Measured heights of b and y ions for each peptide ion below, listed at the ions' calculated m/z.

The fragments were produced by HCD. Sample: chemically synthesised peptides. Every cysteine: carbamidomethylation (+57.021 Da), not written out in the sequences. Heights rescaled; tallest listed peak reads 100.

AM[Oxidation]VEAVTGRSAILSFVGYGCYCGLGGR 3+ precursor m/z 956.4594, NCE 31
175.119;9 = y1+
219.080;28 = b2+
232.140;5 = y2+
289.162;17 = y3+
318.148;13 = b3+
402.246;3 = y4+
447.191;8 = b4+
459.267;15 = y5+
500.210;3 = y9++
509.753;4 = b10++
518.228;8 = b5+
545.271;9 = b11++
581.742;4 = y10++
601.814;12 = b12++
617.296;7 = b6+
619.298;20 = y6+
658.356;8 = b13++
659.787;4 = y12++
701.872;5 = b14++
782.361;17 = y7+
942.392;20 = y8+
999.414;57 = y9+
1018.499;4 = b10+
1075.517;5 = y20++
1089.536;17 = b11+
1126.041;12 = y21++
1162.477;25 = y10+
1175.575;11 = y22++
1202.620;13 = b12+
1211.094;5 = y23++
1219.498;100 = y11+
1275.615;13 = y24++
1315.704;7 = b13+
1318.567;24 = y12+
1325.149;11 = y25++
1402.736;7 = b14+
1465.635;8 = y13+
1549.804;5 = b15+
1552.667;8 = y14+
1648.873;4 = b16+

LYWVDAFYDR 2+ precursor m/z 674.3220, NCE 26
175.119;6 = y1+
277.155;34 = b2+
290.146;3 = y2+
453.209;9 = y3+
463.234;28 = b3+
536.248;19 = y8++
562.302;6 = b4+
600.278;17 = y4+
617.780;4 = y9++
671.315;27 = y5+
677.329;2 = b5+
748.366;2 = b6+
786.342;96 = y6+
885.410;72 = y7+
895.435;1 = b7+
1071.489;100 = y8+
1234.553;6 = y9+

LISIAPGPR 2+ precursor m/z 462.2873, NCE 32
213.627;1 = y4++
227.175;13 = b2+
314.207;4 = b3+
426.246;21 = y4+
497.283;17 = y5+
610.367;9 = y6+
697.399;100 = y7+
810.483;5 = y8+

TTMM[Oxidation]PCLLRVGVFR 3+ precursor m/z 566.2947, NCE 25
203.103;17 = b2+
334.143;4 = b3+
423.769;2 = y7++
481.179;7 = b4+
608.853;100 = y10++
682.370;37 = y11++
747.891;62 = y12++
798.415;6 = y13++

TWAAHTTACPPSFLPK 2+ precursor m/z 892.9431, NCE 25
244.166;100 = y2+
288.134;5 = b2+
357.250;14 = y3+
359.171;14 = b3+
430.208;7 = b4+
567.267;46 = b5+
668.315;43 = b6+
678.342;54 = y12++
688.403;5 = y6+
713.861;20 = y13++
749.380;39 = y14++
769.363;5 = b7+
771.364;12 = b14++
785.456;70 = y7+
840.400;21 = b8+
945.486;25 = y8+
1000.431;73 = b9+
1016.523;25 = y9+
1117.571;45 = y10+
1218.619;46 = y11+
1355.678;18 = y12+
1428.636;5 = b13+
1541.721;41 = b14+

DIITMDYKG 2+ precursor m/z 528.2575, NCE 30
204.134;25 = y2+
229.118;97 = b2+
342.202;13 = b3+
357.660;1 = y6++
367.198;39 = y3+
414.202;7 = y7++
443.250;6 = b4+
482.225;19 = y4+
613.265;36 = y5+
714.313;100 = y6+
827.397;99 = y7+

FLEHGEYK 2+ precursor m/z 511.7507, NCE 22
147.113;14 = y1+
261.160;54 = b2+
310.176;78 = y2+
317.153;3 = y5++
381.674;28 = y6++
390.202;12 = b3+
438.217;33 = y7++
439.219;1 = y3+
496.240;23 = y4+
527.261;11 = b4+
584.283;3 = b5+
633.299;41 = y5+
713.325;73 = b6+
762.342;100 = y6+
875.426;10 = y7+
876.389;21 = b7+

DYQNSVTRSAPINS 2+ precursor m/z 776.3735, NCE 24
106.050;1 = y1+
220.093;28 = y2+
279.098;7 = b2+
333.177;2 = y3+
407.156;10 = b3+
430.230;100 = y4+
501.267;8 = y5+
521.199;5 = b4+
526.244;1 = b9++
561.762;2 = b10++
588.299;3 = y6+
608.231;9 = b5+
610.289;14 = b11++
637.328;5 = y12++
666.831;9 = b12++
707.299;3 = b6+
718.860;2 = y13++
723.852;8 = b13++
808.347;2 = b7+
845.448;20 = y8+
944.516;11 = y9+
964.448;9 = b8+
1031.548;8 = y10+
1051.480;7 = b9+
1122.517;98 = b10+
1145.591;13 = y11+
1332.654;13 = b12+

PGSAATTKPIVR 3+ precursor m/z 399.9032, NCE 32
155.081;8 = b2+
175.119;17 = y1+
242.114;10 = b3+
242.666;16 = y4++
274.187;8 = y2+
306.713;2 = y5++
313.151;11 = b4+
384.188;7 = b5+
387.271;11 = y3+
407.761;4 = y7++
443.279;4 = y8++
478.798;3 = y9++
484.324;100 = y4+
485.235;2 = b6+
522.314;3 = y10++
550.825;8 = y11++
612.419;10 = y5+
713.467;11 = y6+
814.515;9 = y7+
885.552;4 = y8+

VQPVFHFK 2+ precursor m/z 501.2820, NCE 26
228.134;40 = b2+
387.719;24 = y6++
431.240;2 = y3+
578.309;4 = y4+
677.377;2 = y5+
774.430;100 = y6+

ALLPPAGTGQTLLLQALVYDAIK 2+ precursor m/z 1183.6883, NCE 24
185.128;2 = b2+
1020.572;1 = y9+
1035.086;100 = y20++
1091.628;6 = y21++
1133.656;1 = y10+
1460.872;1 = y13+
1645.952;1 = y15+
1804.021;1 = y17+
1972.111;2 = y19+

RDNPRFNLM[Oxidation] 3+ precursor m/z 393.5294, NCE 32
166.053;43 = y1+
272.135;22 = b2+
279.137;4 = y2+
320.170;26 = b5++
386.178;25 = b3+
393.704;16 = b6++
450.725;100 = b7++
483.231;1 = b4+
507.267;6 = b8++
900.443;2 = b7+